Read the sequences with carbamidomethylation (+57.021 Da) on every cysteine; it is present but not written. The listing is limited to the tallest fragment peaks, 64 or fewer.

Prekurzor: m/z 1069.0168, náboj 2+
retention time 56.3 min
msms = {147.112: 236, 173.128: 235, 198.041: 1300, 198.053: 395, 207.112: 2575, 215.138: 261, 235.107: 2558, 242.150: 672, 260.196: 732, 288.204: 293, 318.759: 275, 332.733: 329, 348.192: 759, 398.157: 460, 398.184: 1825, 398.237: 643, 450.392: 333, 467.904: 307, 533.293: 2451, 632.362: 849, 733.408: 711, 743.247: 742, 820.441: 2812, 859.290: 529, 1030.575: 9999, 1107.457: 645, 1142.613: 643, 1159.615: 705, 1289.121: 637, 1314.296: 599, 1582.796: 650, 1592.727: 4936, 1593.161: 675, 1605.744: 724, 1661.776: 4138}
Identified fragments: {"147.112": "y1", "207.112": "a2", "235.107": "b2", "242.150": "internal-IQ", "260.196": "y2", "348.192": "b3", "533.293": "y5", "632.362": "y6", "733.408": "y7", "820.441": "y8", "1030.575": "y10", "1107.457": "b10", "1159.615": "y11", "1661.776": "b16"}
Proposed peptides:
* SFIQGSDENEPISTVGTDLK | 0.99
Modified residues: none
Chemical formula: C91H145N23O36
Precursor mass error: -1.5 ppm
Bonds covered: 11 of 19
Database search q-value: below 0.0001
Protein: Rab, putative (A0A3Q0KSM1)
Organism: Schistosoma mansoni
Stretches of unproven order: S1-F2, Q4-N9, P11-I12, T17-D18

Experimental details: Source species: Schistosoma mansoni. Recorded for this sample: material: esophageal fragment of adult worm; time: adult, 45 days after mouse infection. The sample was digested using trypsin. Instrument used: Q Exactive HF.